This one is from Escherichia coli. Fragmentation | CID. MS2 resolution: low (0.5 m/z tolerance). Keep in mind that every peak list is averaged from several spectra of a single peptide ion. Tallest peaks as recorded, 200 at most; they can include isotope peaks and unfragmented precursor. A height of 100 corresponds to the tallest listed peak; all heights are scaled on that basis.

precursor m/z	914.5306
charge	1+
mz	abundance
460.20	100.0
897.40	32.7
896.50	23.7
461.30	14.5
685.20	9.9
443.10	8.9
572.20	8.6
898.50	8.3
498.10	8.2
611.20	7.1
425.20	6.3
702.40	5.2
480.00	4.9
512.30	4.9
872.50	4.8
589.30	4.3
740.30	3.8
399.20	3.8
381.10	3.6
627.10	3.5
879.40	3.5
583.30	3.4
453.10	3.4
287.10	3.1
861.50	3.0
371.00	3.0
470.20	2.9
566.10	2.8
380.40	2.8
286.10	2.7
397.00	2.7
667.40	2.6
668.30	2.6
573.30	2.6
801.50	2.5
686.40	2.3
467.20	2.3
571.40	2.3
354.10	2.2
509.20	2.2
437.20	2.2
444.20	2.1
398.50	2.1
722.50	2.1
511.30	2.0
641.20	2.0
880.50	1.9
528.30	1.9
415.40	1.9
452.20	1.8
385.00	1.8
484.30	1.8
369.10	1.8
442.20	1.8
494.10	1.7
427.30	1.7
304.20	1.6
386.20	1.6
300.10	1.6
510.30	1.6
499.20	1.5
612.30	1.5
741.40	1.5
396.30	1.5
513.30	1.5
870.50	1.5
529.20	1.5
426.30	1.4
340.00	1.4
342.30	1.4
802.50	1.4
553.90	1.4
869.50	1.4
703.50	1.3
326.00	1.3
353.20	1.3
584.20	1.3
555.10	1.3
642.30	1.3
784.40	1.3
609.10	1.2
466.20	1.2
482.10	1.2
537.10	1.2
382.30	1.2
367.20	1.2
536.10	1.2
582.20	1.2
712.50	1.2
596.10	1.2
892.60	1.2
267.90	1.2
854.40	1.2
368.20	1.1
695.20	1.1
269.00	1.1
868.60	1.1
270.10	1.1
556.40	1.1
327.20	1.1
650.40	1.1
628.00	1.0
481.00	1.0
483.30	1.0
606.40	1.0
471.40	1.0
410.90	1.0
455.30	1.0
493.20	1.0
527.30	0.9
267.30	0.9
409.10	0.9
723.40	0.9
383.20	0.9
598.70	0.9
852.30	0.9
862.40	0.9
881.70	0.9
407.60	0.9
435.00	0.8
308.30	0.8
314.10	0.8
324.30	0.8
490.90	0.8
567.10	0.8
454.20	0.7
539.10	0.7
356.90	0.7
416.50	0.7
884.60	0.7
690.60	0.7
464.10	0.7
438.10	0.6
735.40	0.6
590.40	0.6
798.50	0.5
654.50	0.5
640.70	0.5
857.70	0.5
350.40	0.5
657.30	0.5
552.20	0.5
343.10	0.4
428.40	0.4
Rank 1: IVIEGVER
Confidence in the match: 0.99
Elemental formula: C40H71N11O13
Calculated monoisotopic mass: 913.5233 Da
Intensity explained: 43%
Backbone bonds with an ion: 1 of 7
Taxon: Escherichia coli
Residues whose order the peaks leave open: I1-E4, G5-R8
Fragment assignments: 443.10 y4-NH3; 444.20 y4-NH3 iso1; 460.20 y4; 461.30 y4 iso1; 572.20 y5-NH3; 573.30 y5-NH3 iso1; 896.50 precursor-H2O; 897.40 precursor-NH3